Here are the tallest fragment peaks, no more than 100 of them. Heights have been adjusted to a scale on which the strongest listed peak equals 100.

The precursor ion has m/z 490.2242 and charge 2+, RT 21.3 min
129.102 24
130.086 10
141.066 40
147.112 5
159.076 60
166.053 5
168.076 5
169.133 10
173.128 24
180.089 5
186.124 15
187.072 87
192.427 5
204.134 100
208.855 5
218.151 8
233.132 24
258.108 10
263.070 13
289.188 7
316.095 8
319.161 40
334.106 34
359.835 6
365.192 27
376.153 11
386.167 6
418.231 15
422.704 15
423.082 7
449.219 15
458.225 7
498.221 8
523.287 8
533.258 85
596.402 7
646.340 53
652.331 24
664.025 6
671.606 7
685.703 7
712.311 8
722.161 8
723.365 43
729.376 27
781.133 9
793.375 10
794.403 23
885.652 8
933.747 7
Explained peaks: 147.112 (y(1)+ +K), 204.134 (y(2)+ +G), 319.161 (y(3)+ +D), 418.231 (y(4)+ +V), 533.258 (y(5)+ +D), 646.340 (y(6)+ +I), 793.375 (y(7)+ +M[+15.9949]), 187.072 (b(2)+ +AD), 334.106 (b(3)+ +M[+15.9949]), 129.102 (y(1)-H2O+), 130.086 (y(1)-NH3+), 186.124 (y(2)-H2O+), 729.376 (y(7)-CH4SO+), 316.095 (b(3)-H2O+), 498.221 (b(5)-CH4SO+), 712.311 (b(7)-CH4SO+), 159.076 (a(2)+), 458.225 (precursor-CH4SO++), 263.070 (int DM[+15.9949]), 376.153 (int DM[+15.9949]I)
Candidate: ADM[+15.9949]IDVDGK 99%
Matched intensity: 62% | Bond coverage: 7 of 8 | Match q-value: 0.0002 | Measured neutral mass: 978.434 Da | Order not fixed by the main ion series: A1-D2
Likely co-fragmented peptide: DAAAEAYAAK, charge 2, m/z 490.74; its peaks: 218.151 (y(2)+), 258.108 (b(3)+), 289.188 (y(3)+), 523.287 (y(5)+), 652.331 (y(6)+), 723.365 (y(7)+), 794.403 (y(8)+)

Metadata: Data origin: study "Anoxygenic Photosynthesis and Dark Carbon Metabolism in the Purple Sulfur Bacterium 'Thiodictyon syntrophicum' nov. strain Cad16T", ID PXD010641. The material is from Candidatus Thiodictyon syntrophicum str. Cad16. Conditions of this sample: strain: Cad16T; genome: GCA_002813775.1; material: cells from in situ dialysis bag culture; medium: autotrophic Pfennig's medium II; setting: Lake Cadagno chemocline, in situ. Proteolytic enzyme: trypsin. The instrument was Q Exactive, and the fragmentation method was HCD.